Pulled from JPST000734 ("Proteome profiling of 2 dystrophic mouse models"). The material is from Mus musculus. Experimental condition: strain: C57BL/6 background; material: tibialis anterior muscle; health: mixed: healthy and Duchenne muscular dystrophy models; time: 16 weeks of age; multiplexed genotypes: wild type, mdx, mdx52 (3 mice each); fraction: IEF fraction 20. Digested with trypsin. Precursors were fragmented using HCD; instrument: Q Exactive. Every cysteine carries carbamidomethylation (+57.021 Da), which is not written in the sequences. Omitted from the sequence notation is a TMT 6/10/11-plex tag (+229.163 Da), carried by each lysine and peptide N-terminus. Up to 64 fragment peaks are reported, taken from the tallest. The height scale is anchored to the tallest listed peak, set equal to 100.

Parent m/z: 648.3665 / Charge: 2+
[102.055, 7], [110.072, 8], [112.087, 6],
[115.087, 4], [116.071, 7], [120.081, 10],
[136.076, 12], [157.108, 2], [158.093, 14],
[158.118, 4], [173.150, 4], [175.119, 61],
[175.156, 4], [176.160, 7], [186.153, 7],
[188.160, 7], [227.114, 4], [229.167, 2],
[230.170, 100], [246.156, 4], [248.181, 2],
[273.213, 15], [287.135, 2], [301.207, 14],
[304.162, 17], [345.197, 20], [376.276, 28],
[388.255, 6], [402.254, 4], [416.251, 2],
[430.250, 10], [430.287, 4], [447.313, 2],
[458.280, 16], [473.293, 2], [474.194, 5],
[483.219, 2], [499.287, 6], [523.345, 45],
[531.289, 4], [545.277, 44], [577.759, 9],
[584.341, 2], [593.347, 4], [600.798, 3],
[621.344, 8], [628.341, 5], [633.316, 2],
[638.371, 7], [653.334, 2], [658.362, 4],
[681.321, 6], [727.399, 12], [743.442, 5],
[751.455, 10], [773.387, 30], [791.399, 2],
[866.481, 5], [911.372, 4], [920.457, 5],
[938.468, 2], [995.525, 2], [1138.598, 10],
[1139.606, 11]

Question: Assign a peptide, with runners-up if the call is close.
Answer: AEDIDFK
Confidence in the match: confident
Alternative assignments: n/a

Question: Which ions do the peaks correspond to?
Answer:
376.276,y(1) +K
523.345,y(2) +F
638.371,y(3) +D
751.455,y(4) +I
866.481,y(5) +D
995.525,y(6) +E
301.207,b(1) +A
430.250,b(2) +E
545.277,b(3) +D
658.362,b(4) +I
773.387,b(5) +D
920.457,b(6) +F
621.344,y(3)-NH3
273.213,a(1)
402.254,a(2)
102.055,immonium E
120.081,immonium F
230.170,intact tag

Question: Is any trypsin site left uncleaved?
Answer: None were missed.

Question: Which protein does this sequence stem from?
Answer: GPI inositol-deacylase (Pgap1, Q3UUQ7), residues 112 to 118.

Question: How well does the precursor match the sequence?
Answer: m/z calculated: 648.3660. Resulting error: +0.8 ppm.

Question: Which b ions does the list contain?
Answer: b1, b2, b3, b4, b5 and b6.